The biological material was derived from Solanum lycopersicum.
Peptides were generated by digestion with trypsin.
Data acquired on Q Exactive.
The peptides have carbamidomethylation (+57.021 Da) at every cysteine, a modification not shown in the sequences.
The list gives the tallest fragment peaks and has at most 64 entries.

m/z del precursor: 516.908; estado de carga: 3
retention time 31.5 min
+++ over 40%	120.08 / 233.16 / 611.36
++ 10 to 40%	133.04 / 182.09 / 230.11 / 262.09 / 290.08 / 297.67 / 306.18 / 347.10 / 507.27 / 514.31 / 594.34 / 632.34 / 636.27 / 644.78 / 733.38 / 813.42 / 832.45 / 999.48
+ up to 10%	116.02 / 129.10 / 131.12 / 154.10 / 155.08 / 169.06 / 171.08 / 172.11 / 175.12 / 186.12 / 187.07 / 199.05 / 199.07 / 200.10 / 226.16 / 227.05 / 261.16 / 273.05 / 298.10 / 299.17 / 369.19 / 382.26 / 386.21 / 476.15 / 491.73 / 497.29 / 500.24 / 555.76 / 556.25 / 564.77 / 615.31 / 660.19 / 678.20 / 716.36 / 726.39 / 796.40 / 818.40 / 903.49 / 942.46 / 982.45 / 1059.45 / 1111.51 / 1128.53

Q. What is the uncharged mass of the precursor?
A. 1547.702 Da; that is (m/z − 1.00728) times 3.

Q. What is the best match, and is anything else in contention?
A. FICEGESDPKRPN
Match probability: 99%
Runners-up: n/a

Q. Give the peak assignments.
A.
m/z 230.11: y2 +PN
m/z 386.21: y3 +R
m/z 514.31: y4 +K
m/z 611.36: y5 +P
m/z 306.18: y5(2+)
m/z 726.39: y6 +D
m/z 813.42: y7 +S
m/z 942.46: y8 +E
m/z 999.48: y9 +G
m/z 500.24: y9(2+)
m/z 1128.53: y10 +E
m/z 564.77: y10(2+)
m/z 644.78: y11(2+) +C
m/z 261.16: b2 +FI
m/z 369.19: y3-NH3
m/z 497.29: y4-NH3
m/z 594.34: y5-NH3
m/z 297.67: y5-NH3(2+)
m/z 796.40: y7-NH3
m/z 982.45: y9-NH3
m/z 491.73: y9-NH3(2+)
m/z 1111.51: y10-NH3
m/z 555.76: y10-H2O(2+)
m/z 556.25: y10-NH3(2+)
m/z 636.27: y11-NH3(2+)
m/z 233.16: a2
m/z 169.06: internal-EG-H2O
m/z 187.07: internal-EG
m/z 226.16: internal-PK
m/z 262.09: internal-CE-CO
m/z 290.08: internal-CE
m/z 347.10: internal-CEG
m/z 382.26: internal-PKR
m/z 476.15: internal-CEGE
m/z 120.08: imm. F
m/z 133.04: imm. C(cam)

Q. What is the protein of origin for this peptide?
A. Wound-induced proteinase inhibitor 2 (P05119), residues 71 to 83 (not unique: other genes encoding it, 4).

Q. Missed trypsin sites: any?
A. 1, on the C-terminal side of K10.

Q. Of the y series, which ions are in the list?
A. y2, y3, y4, y5, y6, y7, y8, y9, y10 and y11.

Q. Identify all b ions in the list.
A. b2.